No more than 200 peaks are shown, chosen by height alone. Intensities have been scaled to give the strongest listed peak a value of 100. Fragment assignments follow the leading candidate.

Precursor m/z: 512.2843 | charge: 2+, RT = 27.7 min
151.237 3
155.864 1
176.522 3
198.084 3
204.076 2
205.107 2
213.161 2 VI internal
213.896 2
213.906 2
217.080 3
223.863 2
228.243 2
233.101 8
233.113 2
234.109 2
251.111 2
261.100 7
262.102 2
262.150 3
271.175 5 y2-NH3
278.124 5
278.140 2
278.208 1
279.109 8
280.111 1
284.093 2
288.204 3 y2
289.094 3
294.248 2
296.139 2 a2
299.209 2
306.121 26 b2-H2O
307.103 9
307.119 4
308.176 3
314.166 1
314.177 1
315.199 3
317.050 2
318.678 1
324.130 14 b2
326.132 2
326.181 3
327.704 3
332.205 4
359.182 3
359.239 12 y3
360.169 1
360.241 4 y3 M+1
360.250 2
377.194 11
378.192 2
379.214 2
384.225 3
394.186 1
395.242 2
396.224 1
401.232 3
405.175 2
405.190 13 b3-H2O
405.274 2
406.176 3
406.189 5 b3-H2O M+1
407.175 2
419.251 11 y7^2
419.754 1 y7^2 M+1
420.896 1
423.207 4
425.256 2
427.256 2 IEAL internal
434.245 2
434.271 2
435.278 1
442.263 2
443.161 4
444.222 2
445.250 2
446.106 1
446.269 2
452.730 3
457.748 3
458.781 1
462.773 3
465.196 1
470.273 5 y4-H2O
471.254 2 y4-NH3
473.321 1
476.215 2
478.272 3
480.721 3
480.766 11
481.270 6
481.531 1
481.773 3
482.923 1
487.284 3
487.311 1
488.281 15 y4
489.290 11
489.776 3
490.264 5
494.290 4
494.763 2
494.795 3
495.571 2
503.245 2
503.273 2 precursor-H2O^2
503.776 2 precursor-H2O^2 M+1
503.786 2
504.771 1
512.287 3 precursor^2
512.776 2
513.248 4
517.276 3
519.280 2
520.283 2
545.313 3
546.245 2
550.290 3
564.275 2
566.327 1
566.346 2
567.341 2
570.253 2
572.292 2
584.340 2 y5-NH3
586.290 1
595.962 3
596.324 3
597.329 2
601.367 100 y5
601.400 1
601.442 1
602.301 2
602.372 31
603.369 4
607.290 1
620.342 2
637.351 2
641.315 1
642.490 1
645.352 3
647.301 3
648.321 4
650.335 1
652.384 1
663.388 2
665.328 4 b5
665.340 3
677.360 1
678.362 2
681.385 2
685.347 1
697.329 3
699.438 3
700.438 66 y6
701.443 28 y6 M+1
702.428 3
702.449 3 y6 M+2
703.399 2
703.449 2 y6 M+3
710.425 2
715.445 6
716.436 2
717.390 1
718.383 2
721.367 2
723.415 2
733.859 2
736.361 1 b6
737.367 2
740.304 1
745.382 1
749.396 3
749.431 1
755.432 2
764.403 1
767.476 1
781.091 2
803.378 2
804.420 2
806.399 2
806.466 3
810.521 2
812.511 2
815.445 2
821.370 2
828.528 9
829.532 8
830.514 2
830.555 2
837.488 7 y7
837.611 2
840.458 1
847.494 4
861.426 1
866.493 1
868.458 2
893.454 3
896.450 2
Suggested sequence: [+57.0215]-EHVIEALR 0.80; or E[+57.0215]HVIEALR 0.05
Neutral mass: 1022.554 Da

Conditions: This sample is of Homo sapiens origin. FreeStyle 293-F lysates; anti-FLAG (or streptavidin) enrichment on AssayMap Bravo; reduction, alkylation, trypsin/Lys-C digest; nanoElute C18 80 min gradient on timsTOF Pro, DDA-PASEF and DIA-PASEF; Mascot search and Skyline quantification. Experimental condition: strain: FreeStyle 293-F; material: cells; treatment: vehicle (DMSO); time: 10 min. The peptides result from digestion with trypsin.